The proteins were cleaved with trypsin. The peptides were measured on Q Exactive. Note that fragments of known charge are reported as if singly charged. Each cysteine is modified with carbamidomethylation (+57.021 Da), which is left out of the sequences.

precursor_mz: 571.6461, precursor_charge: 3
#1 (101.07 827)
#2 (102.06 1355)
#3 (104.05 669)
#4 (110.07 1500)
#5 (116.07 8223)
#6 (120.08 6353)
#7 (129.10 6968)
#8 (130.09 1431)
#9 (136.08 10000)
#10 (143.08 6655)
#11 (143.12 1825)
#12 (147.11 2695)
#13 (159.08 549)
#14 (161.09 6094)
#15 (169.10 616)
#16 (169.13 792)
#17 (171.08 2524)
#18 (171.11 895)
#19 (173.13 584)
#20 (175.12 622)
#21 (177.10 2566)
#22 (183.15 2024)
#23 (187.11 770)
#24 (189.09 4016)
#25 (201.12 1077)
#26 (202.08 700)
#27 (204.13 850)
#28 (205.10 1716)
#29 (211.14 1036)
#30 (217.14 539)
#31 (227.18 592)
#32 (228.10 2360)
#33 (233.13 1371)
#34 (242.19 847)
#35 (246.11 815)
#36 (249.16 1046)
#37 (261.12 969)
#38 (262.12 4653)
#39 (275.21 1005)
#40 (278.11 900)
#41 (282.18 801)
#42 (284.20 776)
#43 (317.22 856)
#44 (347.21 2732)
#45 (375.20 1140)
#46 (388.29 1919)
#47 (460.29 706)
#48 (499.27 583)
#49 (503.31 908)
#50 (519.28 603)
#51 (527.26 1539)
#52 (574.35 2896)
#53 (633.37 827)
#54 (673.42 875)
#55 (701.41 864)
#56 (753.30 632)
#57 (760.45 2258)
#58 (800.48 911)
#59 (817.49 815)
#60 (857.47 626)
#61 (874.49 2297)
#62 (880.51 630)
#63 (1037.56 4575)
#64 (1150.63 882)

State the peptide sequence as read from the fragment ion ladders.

Neutral mass 1711.916 Da (precursor m/z 571.6461, 3+).

y series, C-terminal end first, starting from the mass of water plus a proton (19.018):
y1 147.11: +128.09 = K
y2 275.21: +128.10 = K
y3 388.29: +113.08 = L/I
y4 503.31: +115.02 = D
y5 574.35: +71.04 = A
y6 673.42: +99.07 = V
y7 760.45: +87.03 = S
y8 874.49: +114.04 = N
y9 1037.56: +163.07 = Y
y10 1150.63: +113.07 = L/I
MH+ minus the last y ion: 562.29 = a gap, left open

b series, read from the N-terminus, beginning at a proton (1.007):
b2 189.09: +188.08 = a mass that would fit S + T
b3 246.11: +57.02 = G

Between the cleavages of b 246.11 and y 1150.63, by the precursor mass: 317.19 = a gap, left open

From these steps alone: (188.08 Da)G(317.19 Da)LYNSVADLKK. Mass does not tell L from I, so L stands for either.

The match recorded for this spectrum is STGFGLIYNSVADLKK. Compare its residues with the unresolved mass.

Gap 188.08 -> ST (188.080)
Gap 317.19 -> FGL (317.174)
Total: 1711.914 Da calculated, 1711.916 Da from the precursor.

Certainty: confident, 99%
Fragment assignments: [(147.11, "y1"), (275.21, "y2"), (388.29, "y3"), (503.31, "y4"), (574.35, "y5"), (673.42, "y6"), (760.45, "y7"), (874.49, "y8"), (1037.56, "y9"), (519.28, "y9++"), (1150.63, "y10"), (189.09, "b2"), (246.11, "b3"), (129.10, "y1-H2O"), (130.09, "y1-NH3"), (857.47, "y8-NH3"), (171.08, "b2-H2O"), (228.10, "b3-H2O"), (161.09, "a2"), (143.12, "int. GL-CO"), (159.08, "int. TG"), (169.10, "int. SV-H2O"), (171.11, "int. GL"), (177.10, "int. GF-CO"), (187.11, "int. SV"), (202.08, "int. NS"), (205.10, "int. GF"), (227.18, "int. LI"), (242.19, "int. LK"), (262.12, "int. GFG"), (278.11, "int. YN"), (284.20, "int. GLI"), (375.20, "int. GFGL"), (120.08, "imm(F)"), (136.08, "imm(Y)")]